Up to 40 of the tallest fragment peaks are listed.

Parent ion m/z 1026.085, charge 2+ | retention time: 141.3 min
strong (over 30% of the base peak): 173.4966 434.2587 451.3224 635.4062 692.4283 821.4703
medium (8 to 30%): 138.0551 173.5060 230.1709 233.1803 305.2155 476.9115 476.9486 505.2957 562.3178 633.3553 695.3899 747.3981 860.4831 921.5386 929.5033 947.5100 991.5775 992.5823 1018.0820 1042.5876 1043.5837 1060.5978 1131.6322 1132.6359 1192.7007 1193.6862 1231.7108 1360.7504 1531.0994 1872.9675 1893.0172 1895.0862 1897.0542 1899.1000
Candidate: [+304.2071]-EAGAGGLSIAVEGPSK[+304.2071]
Confidence: very high
Chemical formula: C77[13C]14H153N19[15N]4O29; Calculated monoisotopic mass: 2050.1556 Da; Explained intensity: 53%; Backbone bonds with an ion: 13 of 15; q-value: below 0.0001; Neutral mass: 2050.155 Da; Order not fixed by the main ion series: P14-S15
Fragment ions:
451.3224,y1
635.4062,y3
692.4283,y4
821.4703,y5
991.5775,y7
434.2587,b1
505.2957,b2
562.3178,b3
633.3553,b4
747.3981,b6
860.4831,b7
947.5100,b8
1060.5978,b9
1131.6322,b10
929.5033,b8-H2O
1042.5876,b9-H2O
305.2155,intact tag
1043.5837,b9-H2O isotope
1132.6359,b10 isotope

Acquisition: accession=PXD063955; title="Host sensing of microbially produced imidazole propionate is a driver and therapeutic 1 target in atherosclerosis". The sample was taken from Mus musculus. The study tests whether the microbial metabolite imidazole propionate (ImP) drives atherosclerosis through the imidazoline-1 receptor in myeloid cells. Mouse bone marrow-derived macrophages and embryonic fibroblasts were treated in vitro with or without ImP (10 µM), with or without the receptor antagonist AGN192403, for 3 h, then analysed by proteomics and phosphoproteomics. Protease: trypsin. Instrument: Orbitrap Fusion, HCD.